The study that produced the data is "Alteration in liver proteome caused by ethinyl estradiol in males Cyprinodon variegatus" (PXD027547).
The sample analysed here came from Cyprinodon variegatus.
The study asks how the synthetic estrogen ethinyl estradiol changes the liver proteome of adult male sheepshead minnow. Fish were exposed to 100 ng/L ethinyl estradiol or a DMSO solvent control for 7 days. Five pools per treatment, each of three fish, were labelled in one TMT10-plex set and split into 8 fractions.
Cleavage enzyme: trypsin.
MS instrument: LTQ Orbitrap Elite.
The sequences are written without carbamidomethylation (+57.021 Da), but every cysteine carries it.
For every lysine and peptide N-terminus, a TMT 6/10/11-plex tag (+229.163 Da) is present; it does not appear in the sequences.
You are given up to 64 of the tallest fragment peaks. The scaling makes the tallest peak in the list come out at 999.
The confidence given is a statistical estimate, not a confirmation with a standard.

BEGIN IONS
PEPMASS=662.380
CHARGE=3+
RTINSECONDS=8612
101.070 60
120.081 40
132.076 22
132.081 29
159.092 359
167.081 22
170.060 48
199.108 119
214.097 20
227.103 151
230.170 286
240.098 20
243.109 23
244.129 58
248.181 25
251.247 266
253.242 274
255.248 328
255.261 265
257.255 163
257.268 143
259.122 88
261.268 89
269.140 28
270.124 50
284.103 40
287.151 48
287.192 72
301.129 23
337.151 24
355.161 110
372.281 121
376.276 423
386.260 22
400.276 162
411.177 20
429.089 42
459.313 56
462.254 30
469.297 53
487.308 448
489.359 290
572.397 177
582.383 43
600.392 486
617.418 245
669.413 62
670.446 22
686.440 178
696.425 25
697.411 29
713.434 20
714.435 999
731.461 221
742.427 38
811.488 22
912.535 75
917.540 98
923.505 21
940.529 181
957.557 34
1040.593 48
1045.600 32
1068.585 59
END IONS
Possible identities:
  GISLNPEQWNQLK (99%)
Share of listed intensity explained: 71%; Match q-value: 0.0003; Precursor neutral mass: 1984.118 Da; Order not shown by the fragments: none
Fragment assignments:
* 714.435 = b5+
* 600.392 = b4+
* 487.308 = b3+
* 376.276 = y1+
* 159.092 = immonium W
* 489.359 = y2+
* 230.170 = cleaved tag
* 617.418 = y3+
* 731.461 = y4+
* 940.529 = b7+
* 686.440 = a5+
* 572.397 = a4+
* 400.276 = b2+
* 227.103 = internal PE
* 372.281 = a2+
* 199.108 = internal PE-CO
* 355.161 = internal PEQ
* 917.540 = y5+
* 912.535 = a7+
* 287.192 = b1+
* 101.070 = immonium Q
* 1068.585 = b8+
* 459.313 = a3+
* 469.297 = b3-H2O+
* 1040.593 = a8+
* 582.383 = b4-H2O+
* 1045.600 = y6+
* 697.411 = b5-NH3+
* 696.425 = b5-H2O+
* 337.151 = internal PEQ-H2O
* 243.109 = internal NQ
* 301.129 = internal WN
* 811.488 = b6+
* 923.505 = b7-NH3+